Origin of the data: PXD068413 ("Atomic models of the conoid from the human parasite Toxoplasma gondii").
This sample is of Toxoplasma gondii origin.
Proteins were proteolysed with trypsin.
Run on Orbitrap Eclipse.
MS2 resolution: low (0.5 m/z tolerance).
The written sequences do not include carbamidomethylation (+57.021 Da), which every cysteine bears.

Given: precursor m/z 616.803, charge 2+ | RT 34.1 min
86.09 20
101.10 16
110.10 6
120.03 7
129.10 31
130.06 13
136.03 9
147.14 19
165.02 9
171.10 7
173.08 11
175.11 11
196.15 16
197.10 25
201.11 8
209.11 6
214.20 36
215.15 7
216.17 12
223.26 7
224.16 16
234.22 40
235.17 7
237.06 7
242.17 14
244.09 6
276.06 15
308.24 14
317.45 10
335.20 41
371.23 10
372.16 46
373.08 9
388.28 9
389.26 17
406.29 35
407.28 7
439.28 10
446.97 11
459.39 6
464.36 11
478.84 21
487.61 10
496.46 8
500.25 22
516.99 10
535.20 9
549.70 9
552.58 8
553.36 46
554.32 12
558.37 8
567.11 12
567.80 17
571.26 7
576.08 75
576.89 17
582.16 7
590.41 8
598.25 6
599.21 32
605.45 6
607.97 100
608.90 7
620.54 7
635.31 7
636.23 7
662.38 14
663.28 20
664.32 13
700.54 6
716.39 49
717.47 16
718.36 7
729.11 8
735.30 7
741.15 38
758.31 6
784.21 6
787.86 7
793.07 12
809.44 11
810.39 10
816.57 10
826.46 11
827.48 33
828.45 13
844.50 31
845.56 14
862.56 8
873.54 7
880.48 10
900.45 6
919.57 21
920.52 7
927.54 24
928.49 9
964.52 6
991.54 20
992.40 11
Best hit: QLM[Oxidation]QYFATSK
Match probability: 99%
Modified residues: oxidation on M3 | Chemical formula: C55H85N13O17S | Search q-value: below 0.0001 | Protein: Myosin H (TGME49_243250, A0A125YQD4) | Position in protein: 194-203 | Precursor neutral mass: 1231.591 Da | Order not shown by the fragments: Q1-L2
Matched peaks: 86.09 = immonium L/I, 101.10 = a1, 120.03 = immonium F, 129.10 = y1-18, 136.03 = immonium Y, 147.14 = y1, 214.20 = a2, 216.17 = y2-18, 224.16 = b2-18, 234.22 = y2, 242.17 = b2, 335.20 = y3, 371.23 = b3-18, 372.16 = b3-17, 373.08 = b3-17 isotope, 388.28 = y4-18, 389.26 = b3, 406.29 = y4, 407.28 = y4 isotope, 496.46 = y8(2+), 500.25 = b4-17, 553.36 = y5, 554.32 = y5 isotope, 607.97 = parent-18(2+), 662.38 = b5-18, 716.39 = y6, 717.47 = y6 isotope, 809.44 = b6-18, 826.46 = y7-18, 827.48 = b6, 828.45 = b6 isotope, 844.50 = y7, 845.56 = y7 isotope, 880.48 = b7-18, 991.54 = y8, 992.40 = y8 isotope